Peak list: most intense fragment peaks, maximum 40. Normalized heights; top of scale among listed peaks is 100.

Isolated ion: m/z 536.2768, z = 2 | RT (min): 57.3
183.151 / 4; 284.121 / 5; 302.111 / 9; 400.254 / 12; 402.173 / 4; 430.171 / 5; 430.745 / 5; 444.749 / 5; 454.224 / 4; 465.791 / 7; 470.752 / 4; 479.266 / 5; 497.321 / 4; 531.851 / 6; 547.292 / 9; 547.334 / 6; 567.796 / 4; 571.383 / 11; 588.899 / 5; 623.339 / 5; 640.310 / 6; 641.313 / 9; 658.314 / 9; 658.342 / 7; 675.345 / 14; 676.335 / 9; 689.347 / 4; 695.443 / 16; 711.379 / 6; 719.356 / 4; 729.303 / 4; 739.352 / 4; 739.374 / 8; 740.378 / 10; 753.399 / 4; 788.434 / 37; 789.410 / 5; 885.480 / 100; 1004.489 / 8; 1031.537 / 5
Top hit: DAPIQDWVK
Estimated probability: 99%
Chemical formula: C49H74N12O15
Explained intensity: 52%
Bonds covered: 4 of 8
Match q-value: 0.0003
Measured neutral mass: 1070.539 Da
Peak annotations:
m/z 284.121: b3+
m/z 302.111: internal DW
m/z 430.171: internal QDW
m/z 547.292: y4+
m/z 640.310: internal PIQDW
m/z 658.314: y5-NH3+
m/z 675.345: y5+
m/z 739.374: internal PIQDWV
m/z 788.434: y6+
m/z 885.480: y7+
Another precursor seems to contribute: KVTAPVVKPAVIEPITEIKEENAAK, 5+, precursor 535.71. Ions: b4+ 400.254, b7+ 695.443, y7+ 789.410, y9+ 1031.537

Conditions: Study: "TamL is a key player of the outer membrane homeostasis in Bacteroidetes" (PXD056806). The sample was obtained from Flavobacterium johnsoniae. The study asks what the TamA-like lipoprotein TamL does in the Bacteroidota Flavobacterium johnsoniae, using an IPTG-controlled TamL depletion strain. Cells were grown with IPTG (TamL expressed) or without it (TamL depleted), and outer membrane fractions and outer membrane vesicles were compared by label-free proteomics, with lipidomics and pull-downs as further analyses. Experimental condition: medium: CYE medium. The enzyme used for digestion was trypsin. What were the spectra measured on? timsTOF Pro.